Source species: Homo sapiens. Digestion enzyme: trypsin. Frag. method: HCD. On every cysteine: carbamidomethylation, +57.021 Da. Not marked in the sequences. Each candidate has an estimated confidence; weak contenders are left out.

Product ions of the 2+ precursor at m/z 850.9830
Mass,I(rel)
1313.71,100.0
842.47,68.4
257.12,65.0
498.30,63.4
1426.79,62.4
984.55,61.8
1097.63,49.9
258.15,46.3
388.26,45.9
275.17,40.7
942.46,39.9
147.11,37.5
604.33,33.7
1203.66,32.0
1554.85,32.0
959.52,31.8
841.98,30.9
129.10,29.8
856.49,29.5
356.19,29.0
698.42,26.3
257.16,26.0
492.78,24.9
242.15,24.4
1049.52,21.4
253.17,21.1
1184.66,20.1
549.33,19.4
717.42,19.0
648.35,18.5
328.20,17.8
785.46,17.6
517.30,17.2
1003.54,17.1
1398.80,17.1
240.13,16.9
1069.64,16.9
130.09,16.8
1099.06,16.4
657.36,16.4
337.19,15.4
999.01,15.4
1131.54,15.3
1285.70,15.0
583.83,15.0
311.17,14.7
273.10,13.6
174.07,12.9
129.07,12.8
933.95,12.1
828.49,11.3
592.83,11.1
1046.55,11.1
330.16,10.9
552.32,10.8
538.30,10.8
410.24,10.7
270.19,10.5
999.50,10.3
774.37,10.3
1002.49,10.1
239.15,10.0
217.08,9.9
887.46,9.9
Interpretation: IRIDSLSAQLSQ(+0.98)LQK
Probability correct: 0.99
Theoretical neutral mass: 1699.9468 Da | Protein match: Prelamin-A/C (LMNA, P02545) | Location: 297-311 | Precursor neutral mass: 1699.951 Da | Residues the ladder does not order: I1-R2, I3-D4, S5-L6
Identified fragments: 129.10 -> y1-18, 130.09 -> y1-17, 147.11 -> y1, 217.08 -> int. SQ(+0.98), 242.15 -> int. QL, 253.17 -> b2-17, 257.16 -> y2-18, 258.15 -> y2-17, 270.19 -> b2, 275.17 -> y2, 330.16 -> int. LSQ(+0.98), 388.26 -> y3, 492.78 -> b9^2+, 498.30 -> b4, 517.30 -> y4, 549.33 -> b10^2+, 583.83 -> b11-18^2+, 592.83 -> b11^2+, 604.33 -> y5, 648.35 -> b12-18^2+, 657.36 -> b12^2+, 698.42 -> b6, 717.42 -> y6, 785.46 -> b7, 828.49 -> a8, 841.98 -> prec-18^2+, 842.47 -> prec-17^2+, 856.49 -> b8, 984.55 -> b9, 1003.54 -> y9, 1069.64 -> a10, 1097.63 -> b10, 1184.66 -> b11, 1203.66 -> y11, 1313.71 -> b12, 1398.80 -> a13, 1426.79 -> b13, 1554.85 -> b14